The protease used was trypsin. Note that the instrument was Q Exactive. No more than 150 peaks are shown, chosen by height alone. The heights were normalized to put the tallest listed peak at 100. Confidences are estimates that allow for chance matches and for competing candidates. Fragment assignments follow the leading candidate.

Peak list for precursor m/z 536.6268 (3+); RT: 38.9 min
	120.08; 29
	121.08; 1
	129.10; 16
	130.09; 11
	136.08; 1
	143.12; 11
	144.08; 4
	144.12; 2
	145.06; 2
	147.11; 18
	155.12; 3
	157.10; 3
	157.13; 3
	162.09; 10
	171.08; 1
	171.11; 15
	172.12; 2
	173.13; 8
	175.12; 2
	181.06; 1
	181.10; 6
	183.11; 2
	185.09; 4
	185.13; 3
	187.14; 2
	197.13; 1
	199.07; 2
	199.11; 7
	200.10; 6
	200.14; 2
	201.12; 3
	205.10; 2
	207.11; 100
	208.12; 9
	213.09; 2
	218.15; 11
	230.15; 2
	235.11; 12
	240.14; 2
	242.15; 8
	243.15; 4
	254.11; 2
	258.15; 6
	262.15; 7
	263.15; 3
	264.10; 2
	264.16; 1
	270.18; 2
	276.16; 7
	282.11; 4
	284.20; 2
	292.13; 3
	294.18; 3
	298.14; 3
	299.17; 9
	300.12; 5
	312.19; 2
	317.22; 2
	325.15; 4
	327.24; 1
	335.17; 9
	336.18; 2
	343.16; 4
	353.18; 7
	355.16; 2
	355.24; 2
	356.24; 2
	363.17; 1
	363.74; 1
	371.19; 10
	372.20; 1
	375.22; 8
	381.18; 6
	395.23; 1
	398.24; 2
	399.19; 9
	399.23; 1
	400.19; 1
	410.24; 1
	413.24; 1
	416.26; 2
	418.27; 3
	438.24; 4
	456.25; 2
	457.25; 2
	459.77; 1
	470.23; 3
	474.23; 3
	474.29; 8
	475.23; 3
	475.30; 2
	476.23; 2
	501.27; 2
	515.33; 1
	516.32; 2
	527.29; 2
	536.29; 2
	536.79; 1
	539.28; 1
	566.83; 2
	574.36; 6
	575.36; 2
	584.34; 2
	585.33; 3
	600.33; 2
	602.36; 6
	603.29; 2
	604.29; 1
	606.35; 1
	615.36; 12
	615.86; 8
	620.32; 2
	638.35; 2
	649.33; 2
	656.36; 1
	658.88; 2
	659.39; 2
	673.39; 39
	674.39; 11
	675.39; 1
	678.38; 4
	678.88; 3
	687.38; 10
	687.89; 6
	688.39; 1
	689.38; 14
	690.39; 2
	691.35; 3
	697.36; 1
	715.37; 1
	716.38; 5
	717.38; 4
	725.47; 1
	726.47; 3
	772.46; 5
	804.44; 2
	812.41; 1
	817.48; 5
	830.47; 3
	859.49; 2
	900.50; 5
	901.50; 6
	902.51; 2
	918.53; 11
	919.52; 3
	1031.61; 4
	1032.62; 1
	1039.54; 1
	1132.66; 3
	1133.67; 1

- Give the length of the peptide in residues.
  16 residues.

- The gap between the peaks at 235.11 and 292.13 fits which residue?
  That is a gap of 57.02, so it matches glycine (G) (residue mass 57.02).

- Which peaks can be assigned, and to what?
  120.08 imm(F)
121.08 imm(F) iso1
129.10 y(1)-H2O
130.09 y(1)-NH3
145.06 int GS
147.11 y(1)
157.10 int GV
181.10 int PT-H2O
185.09 int SP
199.11 int PT
200.14 y(2)-H2O
201.12 y(2)-NH3
205.10 int FG
207.11 a(2)
208.12 a(2) iso1
218.15 y(2)
230.15 int TK
235.11 b(2)
240.14 int GVT-H2O
258.15 int GVT
292.13 b(3)
294.18 int PTI-H2O
312.19 int PTI
317.22 y(3)
343.16 int GSPT
413.24 int PTIT
418.27 y(4)
459.77 y(9)(2+)
566.83 y(11)(2+)
574.36 y(6)
575.36 y(6) iso1
606.35 y(12)-H2O(2+)
615.36 y(12)(2+)
615.86 y(12)(2+) iso1
656.36 int PTITKD
658.88 y(13)(2+)
678.38 y(14)-H2O(2+)
678.88 y(14)-H2O(2+) iso1
687.38 y(14)(2+)
687.89 y(14)(2+) iso1
688.39 y(14)(2+) iso2
689.38 y(7)
690.39 y(7) iso1
804.44 parent(2+)
817.48 y(8)
901.50 y(9)-NH3
902.51 y(9)-NH3 iso1
918.53 y(9)
919.52 y(9) iso1
1031.61 y(10)
1032.62 y(10) iso1
1132.66 y(11)

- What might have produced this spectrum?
  SFGSPTITKDGVTVAK
Estimated confidence: high
Probably co-isolated: AVALLQPDSR, 2+, precursor 535.30. Ions: b(2) 171.11, y(1) 175.12, b(3) 242.15, y(2) 262.15, b(4) 355.24, y(4) 474.23, y(6) 715.37